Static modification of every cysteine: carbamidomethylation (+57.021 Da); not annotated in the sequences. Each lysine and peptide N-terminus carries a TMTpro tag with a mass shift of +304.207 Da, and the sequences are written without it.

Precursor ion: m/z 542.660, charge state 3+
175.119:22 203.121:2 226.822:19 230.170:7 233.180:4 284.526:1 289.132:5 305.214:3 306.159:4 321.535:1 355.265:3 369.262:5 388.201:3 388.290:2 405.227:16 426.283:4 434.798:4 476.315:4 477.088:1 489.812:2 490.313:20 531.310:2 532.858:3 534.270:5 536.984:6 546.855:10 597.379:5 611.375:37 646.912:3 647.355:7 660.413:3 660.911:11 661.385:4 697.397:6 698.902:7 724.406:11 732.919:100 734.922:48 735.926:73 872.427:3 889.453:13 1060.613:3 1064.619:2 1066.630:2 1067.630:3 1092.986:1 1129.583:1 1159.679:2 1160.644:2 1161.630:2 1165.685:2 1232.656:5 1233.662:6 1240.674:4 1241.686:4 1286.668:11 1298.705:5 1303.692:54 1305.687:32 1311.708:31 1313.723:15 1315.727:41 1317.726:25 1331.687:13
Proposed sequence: KNQLEVMR 0.99
Modifications: only the fixed ones
Elemental formula: C58[13C]14H126N16[15N]4O19S
Calculated mass: 1624.9580 Da
Stretches of unproven order: none
Fragment annotation:
175.119 22 y1
203.121 2 ?
226.822 19 ?
230.170 7 ?
233.180 4 ?
284.526 1 ?
289.132 5 y2-NH3
305.214 3 cleaved tag
306.159 4 y2
321.535 1 ?
355.265 3 ?
369.262 5 b1++
388.201 3 y3-NH3
388.290 2 ?
405.227 16 y3
426.283 4 b2++
434.798 4 ?
476.315 4 ?
477.088 1 ?
489.812 2 ?
490.313 20 b3++
531.310 2 ?
532.858 3 ?
534.270 5 y4
536.984 6 prec-NH3+++
546.855 10 b4++
597.379 5 ?
611.375 37 b5++
646.912 3 ?
647.355 7 y5
660.413 3 ?
660.911 11 b6++
661.385 4 ?
697.397 6 ?
698.902 7 ?
724.406 11 ?
732.919 100 ?
734.922 48 ?
735.926 73 ?
872.427 3 y7-NH3
889.453 13 y7
1060.613 3 ?
1064.619 2 ?
1066.630 2 ?
1067.630 3 ?
1092.986 1 ?
1129.583 1 ?
1159.679 2 ?
1160.644 2 ?
1161.630 2 ?
1165.685 2 ?
1232.656 5 ?
1233.662 6 ?
1240.674 4 ?
1241.686 4 ?
1286.668 11 ?
1298.705 5 ?
1303.692 54 ?
1305.687 32 ?
1311.708 31 ?
1313.723 15 ?
1315.727 41 ?
1317.726 25 ?
1331.687 13 ?

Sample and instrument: Protein cleavage by trypsin. These spectra were measured on Orbitrap Fusion Lumos.